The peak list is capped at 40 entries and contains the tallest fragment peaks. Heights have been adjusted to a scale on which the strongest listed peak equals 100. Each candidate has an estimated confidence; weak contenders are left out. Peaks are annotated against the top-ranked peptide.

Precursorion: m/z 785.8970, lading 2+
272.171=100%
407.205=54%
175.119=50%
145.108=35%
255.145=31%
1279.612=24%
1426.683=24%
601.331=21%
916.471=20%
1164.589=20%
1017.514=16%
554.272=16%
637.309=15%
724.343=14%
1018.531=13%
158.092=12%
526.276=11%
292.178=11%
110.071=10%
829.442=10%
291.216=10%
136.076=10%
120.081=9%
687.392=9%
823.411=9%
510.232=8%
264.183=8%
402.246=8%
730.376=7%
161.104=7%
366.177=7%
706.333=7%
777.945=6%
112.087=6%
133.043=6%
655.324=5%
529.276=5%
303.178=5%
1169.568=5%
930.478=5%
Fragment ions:
y1+ +R 175.119
y2+ +P 272.171
y5+ +SIE 601.331
y6+ +E 730.376
y7+ +V 829.442
y8+ +S 916.471
y9+ +T 1017.514
y10+ +F 1164.589
y11+ +D 1279.612
b1+ +(itraq4)-F 292.178
b2+ +D 407.205
b3+ +F 554.272
b4+ +T 655.324
y1-NH3+ 158.092
y2-NH3+ 255.145
b4-H2O+ 637.309
b5-H2O+ 724.343
b6-H2O+ 823.411
a1+ 264.183
a3+ 526.276
immonium R-NH3 112.087
immonium F 120.081
whole tag 145.108
Assignment: (itraq4)-FDFTSVESIEPR - near certain
PTMs: an iTRAQ 4-plex tag on the N-terminus
Mass error: -0.1 ppm
From protein: Adhesion G protein-coupled receptor E5 (Adgre5, Q9Z0M6)
Protein positions: 466-477
Precursor neutral mass: 1569.779 Da

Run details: The sample was obtained from Mus musculus. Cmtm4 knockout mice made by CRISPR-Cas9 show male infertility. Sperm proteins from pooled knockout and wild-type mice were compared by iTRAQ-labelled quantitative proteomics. Experimental condition: material: sperm; itraq mix: Cmtm4 knockout and wild type. Proteins were subjected to digestion with trypsin. Spectrometer: Q Exactive.